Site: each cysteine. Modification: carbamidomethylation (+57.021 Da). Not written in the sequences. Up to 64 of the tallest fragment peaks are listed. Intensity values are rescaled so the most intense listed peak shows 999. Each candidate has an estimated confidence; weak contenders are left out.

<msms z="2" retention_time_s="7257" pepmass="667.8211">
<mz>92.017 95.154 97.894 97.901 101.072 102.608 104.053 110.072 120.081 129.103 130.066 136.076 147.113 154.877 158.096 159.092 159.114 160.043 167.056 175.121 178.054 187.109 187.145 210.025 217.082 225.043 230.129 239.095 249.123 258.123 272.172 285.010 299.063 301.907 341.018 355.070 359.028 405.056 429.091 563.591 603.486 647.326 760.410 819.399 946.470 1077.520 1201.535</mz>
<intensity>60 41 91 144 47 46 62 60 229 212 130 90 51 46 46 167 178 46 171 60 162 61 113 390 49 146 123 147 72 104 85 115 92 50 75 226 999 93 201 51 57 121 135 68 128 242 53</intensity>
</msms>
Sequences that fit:
1. WAMGEIFNNPR [99%]
Mods: none
Elemental formula: C60H87N17O16S
Calculated monoisotopic mass: 1333.6237 Da
Backbone bonds with an ion: 6 of 10
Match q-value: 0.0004
Residues whose order the peaks leave open: W1-A2, G4-E5, F7-N9
Matched peaks:
104.053,imm(M)
120.081,imm(F)
159.092,imm(W)
175.121,y1
230.129,a2
258.123,b2
272.172,y2
647.326,y5
760.410,y6
946.470,y8
1077.520,y9

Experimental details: The biological source of the sample is Arabidopsis thaliana. Flowers ground in liquid nitrogen, lysed, anti-GFP or anti-FLAG magnetic microbead IP (μMACS), elution, trypsin digestion; nanoLC-MS/MS on EASY-nanoLC-1000 with Q Exactive Plus; Mascot/Proline, spectral counting. Protein digestion was performed with trypsin.